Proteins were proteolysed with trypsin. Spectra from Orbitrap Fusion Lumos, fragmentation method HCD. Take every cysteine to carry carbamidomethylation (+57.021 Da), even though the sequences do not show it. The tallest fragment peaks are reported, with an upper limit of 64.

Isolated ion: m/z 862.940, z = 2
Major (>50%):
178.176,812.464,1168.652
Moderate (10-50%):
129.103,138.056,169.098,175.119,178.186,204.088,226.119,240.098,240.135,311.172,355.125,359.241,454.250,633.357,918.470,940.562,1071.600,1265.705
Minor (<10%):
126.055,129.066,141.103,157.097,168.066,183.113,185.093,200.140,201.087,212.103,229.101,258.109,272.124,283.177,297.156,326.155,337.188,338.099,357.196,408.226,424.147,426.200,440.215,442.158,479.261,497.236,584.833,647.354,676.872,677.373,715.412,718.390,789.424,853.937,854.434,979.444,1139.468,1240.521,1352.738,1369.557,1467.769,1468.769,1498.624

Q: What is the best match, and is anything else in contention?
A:
- EQDSPPMKPGALDAIR - high, 99%

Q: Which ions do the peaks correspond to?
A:
y1	175.119
y3	359.241
y7	715.412
y8	812.464
y9	940.562
y10	1071.600
y11	1168.652
y11++	584.833
y12	1265.705
y12++	633.357
y13	1352.738
y13++	676.872
y14	1467.769
b2	258.109
b2-H2O	240.098
b3-H2O	355.125
b4-H2O	442.158
precursor-H2O++	853.937
int(GA)	129.066
int(SP-CO)	157.097
int(SP)	185.093
int(PGA)	226.119
int(PM)	229.101
int(KPG)	283.177
int(PPM)	326.155
int(PMK)	357.196
int(PPMK)	454.250
y13++ iso1	677.373
precursor-H2O++ iso1	854.434

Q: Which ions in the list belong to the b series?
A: b2.

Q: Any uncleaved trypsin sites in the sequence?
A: Count: 0.